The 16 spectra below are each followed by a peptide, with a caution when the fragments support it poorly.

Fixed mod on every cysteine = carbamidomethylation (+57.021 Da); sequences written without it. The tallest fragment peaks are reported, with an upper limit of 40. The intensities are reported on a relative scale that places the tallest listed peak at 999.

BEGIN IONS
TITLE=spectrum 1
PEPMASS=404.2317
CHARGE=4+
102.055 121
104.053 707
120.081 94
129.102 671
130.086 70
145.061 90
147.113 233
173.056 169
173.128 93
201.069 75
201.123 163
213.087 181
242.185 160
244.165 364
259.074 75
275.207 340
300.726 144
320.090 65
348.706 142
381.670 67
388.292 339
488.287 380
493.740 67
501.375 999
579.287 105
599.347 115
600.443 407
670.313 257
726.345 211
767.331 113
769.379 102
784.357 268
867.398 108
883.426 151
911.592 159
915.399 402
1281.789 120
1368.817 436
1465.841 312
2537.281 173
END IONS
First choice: MNSDRVPDVVLIKK 0.99
Monoisotopic mass: 1612.8971 Da | Source protein: 60S ribosomal export protein NMD3 (NMD3, Q96D46)
Peak assignments: y1 147.113; y2 275.207; y3 388.292; y4 501.375; y5 600.443; y5^2+ 300.726; y8 911.592; y11 1281.789; y12 1368.817; b8 915.399; y1-18 129.102; y1-17 130.086; y13-17 1465.841; int. PD 213.087; int. IK 242.185; M immonium 104.053

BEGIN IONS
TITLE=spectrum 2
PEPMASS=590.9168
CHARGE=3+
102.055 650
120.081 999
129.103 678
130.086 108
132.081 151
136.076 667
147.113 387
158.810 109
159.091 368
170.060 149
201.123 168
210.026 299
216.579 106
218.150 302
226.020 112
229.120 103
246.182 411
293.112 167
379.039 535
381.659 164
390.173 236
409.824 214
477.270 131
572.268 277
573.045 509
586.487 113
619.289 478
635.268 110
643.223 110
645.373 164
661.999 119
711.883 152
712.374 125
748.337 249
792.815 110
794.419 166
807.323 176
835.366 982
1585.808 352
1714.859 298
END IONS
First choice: WDKDDFESEEEDVK 0.90
Monoisotopic mass: 1769.7268 Da | Source protein: E3 ubiquitin-protein ligase RBBP6 (RBBP6, Q7Z6E9)
Peak assignments: y1 147.113; y2 246.182; y5 619.289; y6 748.337; y7 835.366; b6 807.323; y1-18 129.103; y1-17 130.086; E immonium 102.055; F immonium 120.081; W immonium 159.091

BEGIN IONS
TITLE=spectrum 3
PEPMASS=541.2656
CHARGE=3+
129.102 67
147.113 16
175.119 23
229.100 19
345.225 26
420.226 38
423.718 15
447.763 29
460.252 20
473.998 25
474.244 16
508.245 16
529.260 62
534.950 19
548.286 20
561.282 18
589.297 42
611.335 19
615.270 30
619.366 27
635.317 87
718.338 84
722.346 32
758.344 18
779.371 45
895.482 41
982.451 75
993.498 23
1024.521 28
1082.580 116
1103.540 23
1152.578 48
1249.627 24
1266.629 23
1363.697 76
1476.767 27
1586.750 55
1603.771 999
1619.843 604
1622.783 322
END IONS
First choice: EENKQFKEEDGLR 0.90
Monoisotopic mass: 1620.7744 Da | Source protein: Vesicle-associated membrane protein-associated protein B/C (VAPB, O95292)
Peak assignments: y1 175.119; y3 345.225; y4 460.252; y5 589.297; y6 718.338; y7^2+ 423.718; y8 993.498; y9^2+ 561.282; y11 1363.697; y9-18 1103.540; b6-18 758.344; b8-18^2+ 508.245

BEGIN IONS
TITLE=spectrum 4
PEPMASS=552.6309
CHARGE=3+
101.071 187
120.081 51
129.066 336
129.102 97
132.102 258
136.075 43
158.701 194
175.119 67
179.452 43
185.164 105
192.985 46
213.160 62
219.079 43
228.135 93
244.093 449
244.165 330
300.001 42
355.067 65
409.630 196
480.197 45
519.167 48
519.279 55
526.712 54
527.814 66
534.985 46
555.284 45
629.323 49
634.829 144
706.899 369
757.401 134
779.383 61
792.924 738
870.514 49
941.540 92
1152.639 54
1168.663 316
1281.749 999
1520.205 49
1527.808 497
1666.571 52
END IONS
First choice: AGDMLNLALKEQQPK 0.99
Monoisotopic mass: 1654.8712 Da | Source protein: Peroxisomal membrane protein PEX13 (PEX13, Q92968)
Peak assignments: y2 244.165; y5 629.323; y8 941.540; y9^2+ 527.814; y10 1168.663; y11 1281.749; y12^2+ 706.899; y13 1527.808; y14^2+ 792.924; b2 129.066; b3 244.093; y1-18 129.102; a2 101.071; int. LN 228.135

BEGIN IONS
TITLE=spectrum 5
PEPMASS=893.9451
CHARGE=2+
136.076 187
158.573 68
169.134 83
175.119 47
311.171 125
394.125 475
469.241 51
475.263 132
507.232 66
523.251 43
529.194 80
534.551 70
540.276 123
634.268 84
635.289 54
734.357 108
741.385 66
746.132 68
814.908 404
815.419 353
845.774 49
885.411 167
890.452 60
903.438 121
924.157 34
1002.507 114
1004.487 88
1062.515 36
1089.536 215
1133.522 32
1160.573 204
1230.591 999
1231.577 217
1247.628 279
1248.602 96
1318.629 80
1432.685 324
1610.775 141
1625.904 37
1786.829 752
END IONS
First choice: ASPVNASASVQNWSVNR 0.99
Monoisotopic mass: 1785.8758 Da | Source protein: Ubiquitin carboxyl-terminal hydrolase 42 (USP42, Q9H9J4)
Peak assignments: y1 175.119; y4 475.263; y7 903.438; y8 1002.507; y9 1089.536; y10 1160.573; y11 1247.628; y12 1318.629; y13 1432.685; y15^2+ 814.908; b5 469.241; b6 540.276; y11-17 1230.591; y15-18 1610.775; b6-17 523.251; int. PVN 311.171

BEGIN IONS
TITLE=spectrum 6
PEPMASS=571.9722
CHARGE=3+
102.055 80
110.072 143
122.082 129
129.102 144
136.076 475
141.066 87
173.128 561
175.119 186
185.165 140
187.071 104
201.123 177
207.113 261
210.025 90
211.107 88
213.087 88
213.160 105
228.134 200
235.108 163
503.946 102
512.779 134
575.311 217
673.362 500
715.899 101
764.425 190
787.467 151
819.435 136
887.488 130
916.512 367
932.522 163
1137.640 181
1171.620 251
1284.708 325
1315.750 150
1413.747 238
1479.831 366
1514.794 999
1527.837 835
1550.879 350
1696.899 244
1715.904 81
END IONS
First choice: ADPDNLQALHTLHLR 0.90
Monoisotopic mass: 1712.8958 Da | Source protein: Calpain-5 (CAPN5, O15484)
Peak assignments: y1 175.119; y11 1315.750; y12^2+ 715.899; y13 1527.837; y13^2+ 764.425; b2 187.071; y12-17 1413.747; H immonium 110.072

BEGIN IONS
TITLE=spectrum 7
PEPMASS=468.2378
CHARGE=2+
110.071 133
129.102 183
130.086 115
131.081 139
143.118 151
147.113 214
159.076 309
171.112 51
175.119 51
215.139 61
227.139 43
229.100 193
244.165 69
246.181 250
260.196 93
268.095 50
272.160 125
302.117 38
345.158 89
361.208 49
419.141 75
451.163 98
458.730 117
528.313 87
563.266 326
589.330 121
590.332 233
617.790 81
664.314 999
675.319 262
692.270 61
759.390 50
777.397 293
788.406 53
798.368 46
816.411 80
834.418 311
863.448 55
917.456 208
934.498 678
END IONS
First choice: TGLTSDDVK 0.99
Monoisotopic mass: 934.4607 Da | Source protein: Probable E3 ubiquitin-protein ligase HERC1 (HERC1, Q15751)
Peak assignments: y1 147.113; y2 246.181; y3 361.208; y5 563.266; y6 664.314; y7 777.397; y8 834.418; b2 159.076; b3 272.160; y1-18 129.102; y1-17 130.086; y7-18 759.390; y8-18 816.411; a2 131.081; a3 244.165; int. GL-28 143.118; int. GL 171.112; int. LT 215.139; int. TSDD 419.141

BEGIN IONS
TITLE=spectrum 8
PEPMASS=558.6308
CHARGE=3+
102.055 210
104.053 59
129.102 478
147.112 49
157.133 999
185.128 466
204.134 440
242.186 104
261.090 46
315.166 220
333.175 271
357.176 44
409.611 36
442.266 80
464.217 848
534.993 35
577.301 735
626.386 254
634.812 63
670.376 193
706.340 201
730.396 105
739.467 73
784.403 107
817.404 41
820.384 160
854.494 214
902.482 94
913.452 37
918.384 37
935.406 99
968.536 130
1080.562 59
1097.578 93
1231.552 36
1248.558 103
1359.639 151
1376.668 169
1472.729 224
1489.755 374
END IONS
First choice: ALIKAELDNELMEGK 0.99
Monoisotopic mass: 1672.8706 Da | Source protein: Serine/threonine-protein kinase PRP4 homolog (PRP4K, Q13523)
Peak assignments: y1 147.112; y2 204.134; y3 333.175; y4 464.217; y5 577.301; y6 706.340; y7 820.384; y8 935.406; y11 1248.558; y12 1376.668; y13 1489.755; b2 185.128; b6 626.386; b7 739.467; b8 854.494; b9 968.536; b10 1097.578; y1-18 129.102; y3-18 315.166; y8-17 918.384; y11-17 1231.552; y12-17 1359.639; y13-17 1472.729; b10-17 1080.562; a2 157.133; int. IK 242.186; int. ME 261.090; int. NEL 357.176; int. IKAE 442.266; E immonium 102.055; M immonium 104.053

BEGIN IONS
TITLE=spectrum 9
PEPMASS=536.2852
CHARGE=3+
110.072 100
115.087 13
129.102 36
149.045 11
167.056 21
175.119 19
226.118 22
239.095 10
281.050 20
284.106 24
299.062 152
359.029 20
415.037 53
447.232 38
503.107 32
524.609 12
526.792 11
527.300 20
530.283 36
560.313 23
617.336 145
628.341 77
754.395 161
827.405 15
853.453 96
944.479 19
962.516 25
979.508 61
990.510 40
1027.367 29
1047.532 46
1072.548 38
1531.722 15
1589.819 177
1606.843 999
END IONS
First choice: QRLTEPQHGLGSQR 0.90
Monoisotopic mass: 1605.8336 Da | Source protein: Stromal interaction molecule 1 (STIM1, Q13586)
Peak assignments: y1 175.119; y4 447.232; y5 560.313; y6 617.336; y7 754.395; y9 979.508; b5 628.341; b7 853.453; b8 990.510; b9 1047.532; a8 962.516; p-18^3+ 530.283; p 1606.843; H immonium 110.072

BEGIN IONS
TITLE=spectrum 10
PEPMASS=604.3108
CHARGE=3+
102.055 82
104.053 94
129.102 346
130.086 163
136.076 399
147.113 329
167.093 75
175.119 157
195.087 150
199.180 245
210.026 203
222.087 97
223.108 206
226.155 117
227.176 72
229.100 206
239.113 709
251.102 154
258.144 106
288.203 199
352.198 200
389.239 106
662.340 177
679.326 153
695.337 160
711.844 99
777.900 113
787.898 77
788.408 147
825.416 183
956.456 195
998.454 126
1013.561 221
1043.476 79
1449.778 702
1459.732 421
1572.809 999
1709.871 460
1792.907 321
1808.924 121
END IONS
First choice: THLTEDTPKVNADIEK 0.90
Monoisotopic mass: 1809.9109 Da | Source protein: Sterol-4-alpha-carboxylate 3-dehydrogenase, decarboxylating (NSDHL, Q15738)
Peak assignments: y1 147.113; y3 389.239; y7 788.408; y9 1013.561; y13 1459.732; y14 1572.809; y15 1709.871; b2 239.113; b3 352.198; b13^2+ 711.844; y1-18 129.102; y1-17 130.086; y2-18 258.144; y14-18^2+ 777.900; int. PK 226.155; E immonium 102.055

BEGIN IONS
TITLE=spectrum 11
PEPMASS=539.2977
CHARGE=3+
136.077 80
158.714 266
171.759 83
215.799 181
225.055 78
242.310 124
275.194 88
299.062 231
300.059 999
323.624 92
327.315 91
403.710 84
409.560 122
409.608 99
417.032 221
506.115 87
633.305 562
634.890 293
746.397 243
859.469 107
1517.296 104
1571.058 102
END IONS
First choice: TKLDDLALLEDLEK 0.60
Peak assignments: y5 633.305; y6 746.397; y7 859.469

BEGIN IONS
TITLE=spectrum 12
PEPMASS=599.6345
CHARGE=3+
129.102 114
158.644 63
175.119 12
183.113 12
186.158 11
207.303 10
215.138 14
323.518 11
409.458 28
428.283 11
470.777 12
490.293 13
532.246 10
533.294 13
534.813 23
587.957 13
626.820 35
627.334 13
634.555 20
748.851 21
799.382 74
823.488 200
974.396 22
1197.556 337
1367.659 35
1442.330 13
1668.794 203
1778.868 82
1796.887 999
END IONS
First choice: KATEDAEGGDGPRLPQR 0.90
Monoisotopic mass: 1795.8813 Da | Source protein: Arginine/serine-rich protein PNISR (PNISR, Q8TF01)
Peak assignments: y1 175.119; y7 823.488; y12^2+ 626.820; y13 1367.659; y14^2+ 748.851; y15^2+ 799.382; y16 1668.794; b10 974.396; b2-17 183.113; p 1796.887

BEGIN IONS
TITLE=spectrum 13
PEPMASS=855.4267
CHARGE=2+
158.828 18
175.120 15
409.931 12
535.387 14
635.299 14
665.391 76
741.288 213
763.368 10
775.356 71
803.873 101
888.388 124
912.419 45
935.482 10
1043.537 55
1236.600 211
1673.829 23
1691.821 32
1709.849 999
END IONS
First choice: LATSTPVQHPETSGER 0.90
Monoisotopic mass: 1708.8380 Da | Source protein: Isoform 2 of Trafficking kinesin-binding protein 1 (TRAK1, Q9UPV9-2)
Peak assignments: y1 175.120; y7 775.356; y8 912.419; y11 1236.600; y14^2+ 763.368; p 1709.849

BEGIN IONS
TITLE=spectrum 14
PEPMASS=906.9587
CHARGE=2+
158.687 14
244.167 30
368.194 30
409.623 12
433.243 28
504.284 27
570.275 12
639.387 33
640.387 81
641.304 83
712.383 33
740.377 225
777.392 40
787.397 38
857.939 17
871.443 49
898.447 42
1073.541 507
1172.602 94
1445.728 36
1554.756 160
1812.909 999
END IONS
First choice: KTSTGQHSTVQPEVADK 0.60
Peak assignments: y10 1073.541; b7 740.377; y6-17 641.304; p-17^2+ 898.447; p 1812.909

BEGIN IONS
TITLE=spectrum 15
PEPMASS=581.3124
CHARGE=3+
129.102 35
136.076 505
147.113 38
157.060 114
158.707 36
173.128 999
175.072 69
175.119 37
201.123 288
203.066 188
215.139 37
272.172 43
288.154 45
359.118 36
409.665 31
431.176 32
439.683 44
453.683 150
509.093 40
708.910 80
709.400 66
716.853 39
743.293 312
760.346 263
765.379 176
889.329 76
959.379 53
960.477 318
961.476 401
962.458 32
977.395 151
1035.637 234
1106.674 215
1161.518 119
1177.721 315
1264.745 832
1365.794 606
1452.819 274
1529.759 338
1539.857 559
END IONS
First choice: SDSSTSAAPLRGLGGPLR 0.90
Monoisotopic mass: 1740.9119 Da | Source protein: Peroxisome assembly protein 26 (PEX26, Q7Z412)
Peak assignments: y1 175.119; y10 1035.637; y11 1106.674; y12 1177.721; y13 1264.745; y14 1365.794; y15 1452.819; y16 1539.857; b2 203.066; b4-18 359.118; a2 175.072

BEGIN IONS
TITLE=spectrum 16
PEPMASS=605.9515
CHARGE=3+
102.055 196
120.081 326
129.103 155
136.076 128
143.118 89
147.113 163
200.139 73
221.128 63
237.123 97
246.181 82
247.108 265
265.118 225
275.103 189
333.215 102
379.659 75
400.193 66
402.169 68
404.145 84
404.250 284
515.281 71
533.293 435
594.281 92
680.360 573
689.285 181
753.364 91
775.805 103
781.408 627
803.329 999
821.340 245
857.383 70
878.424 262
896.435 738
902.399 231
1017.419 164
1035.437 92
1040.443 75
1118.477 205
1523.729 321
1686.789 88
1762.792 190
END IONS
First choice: EYERENVDTFEASVK 0.99
Monoisotopic mass: 1814.8323 Da | Source protein: Serine/threonine-protein kinase PRP4 homolog (PRP4K, Q13523)
Peak assignments: y1 147.113; y2 246.181; y3 333.215; y4 404.250; y5 533.293; y6 680.360; y7 781.408; y8 896.435; y13 1523.729; y14 1686.789; b6 821.340; b8 1035.437; y1-18 129.103; y5-18 515.281; y8-18 878.424; y13-18^2+ 753.364; b2-18 275.103; b3-18 404.145; b5-18 689.285; b6-18 803.329; b6-18^2+ 402.169; b7-18 902.399; b8-18 1017.419; b9-18 1118.477; a1 102.055; a2 265.118; int. REN 400.193; F immonium 120.081; Y immonium 136.076

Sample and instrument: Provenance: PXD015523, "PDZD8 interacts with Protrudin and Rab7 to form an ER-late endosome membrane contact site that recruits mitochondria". The origin of the sample is Homo sapiens. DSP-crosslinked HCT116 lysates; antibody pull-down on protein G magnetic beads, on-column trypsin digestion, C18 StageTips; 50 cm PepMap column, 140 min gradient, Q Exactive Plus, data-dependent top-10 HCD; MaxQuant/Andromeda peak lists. Cleavage enzyme: trypsin. For these measurements the instrument was Q Exactive Plus. Charge deconvolution was applied to those fragments whose charge was readable.